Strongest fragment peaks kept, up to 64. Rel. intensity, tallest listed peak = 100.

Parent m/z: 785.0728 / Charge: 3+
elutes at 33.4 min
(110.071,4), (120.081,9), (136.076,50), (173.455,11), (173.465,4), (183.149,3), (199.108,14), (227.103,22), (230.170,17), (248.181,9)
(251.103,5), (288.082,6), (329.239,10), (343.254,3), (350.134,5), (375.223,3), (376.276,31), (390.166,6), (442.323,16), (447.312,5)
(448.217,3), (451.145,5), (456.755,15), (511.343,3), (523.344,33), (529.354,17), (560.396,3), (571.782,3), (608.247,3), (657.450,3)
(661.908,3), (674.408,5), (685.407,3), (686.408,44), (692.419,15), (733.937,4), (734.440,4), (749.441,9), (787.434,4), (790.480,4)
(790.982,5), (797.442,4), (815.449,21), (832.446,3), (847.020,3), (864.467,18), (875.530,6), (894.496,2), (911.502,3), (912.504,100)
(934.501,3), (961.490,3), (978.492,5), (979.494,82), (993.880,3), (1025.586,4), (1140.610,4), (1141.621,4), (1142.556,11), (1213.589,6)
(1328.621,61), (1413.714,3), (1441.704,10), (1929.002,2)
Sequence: (tmt)-VISYGDDYADLPEYFK(tmt) [99%]
Molecular formula: C105[13C]8H163N19[15N]2O33 | Calculated monoisotopic mass: 2352.1931 Da | Bonds covered: 15 of 15
What each peak is: 120.081 is Imm-F, 136.076 is Imm-Y, 199.108 is internal PE-CO, 227.103 is internal PE, 230.170 is whole tag, 251.103 is internal SY, 288.082 is internal GDD, 329.239 is b_1, 350.134 is internal DYA, 376.276 is y_1, 390.166 is internal PEY, 442.323 is b_2, 451.145 is internal YGDD, 456.755 is y_5(2+), 511.343 is b_3-H2O, 523.344 is y_2, 529.354 is b_3, 674.408 is b_4-H2O, 686.408 is y_3, 692.419 is b_4, 749.441 is b_5, 797.442 is y_4-H2O, 815.449 is y_4, 864.467 is b_6, 894.496 is y_5-H2O, 912.504 is y_5, 961.490 is b_7-H2O, 979.494 is b_7, 1025.586 is y_6, 1140.610 is y_7, 1141.621 is y_7 M+1, 1142.556 is b_8, 1213.589 is b_9, 1328.621 is b_10, 1413.714 is a_11, 1441.704 is b_11

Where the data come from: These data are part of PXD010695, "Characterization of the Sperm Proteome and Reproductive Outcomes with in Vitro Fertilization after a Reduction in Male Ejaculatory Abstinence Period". Species: Homo sapiens. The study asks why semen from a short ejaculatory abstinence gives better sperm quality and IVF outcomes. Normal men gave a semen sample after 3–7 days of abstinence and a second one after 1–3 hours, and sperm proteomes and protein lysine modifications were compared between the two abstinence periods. Recorded for this sample: material: sperm from semen; clinical group: normal. The proteins were cleaved with trypsin. Note that the data were acquired on Orbitrap Fusion with HCD fragmentation.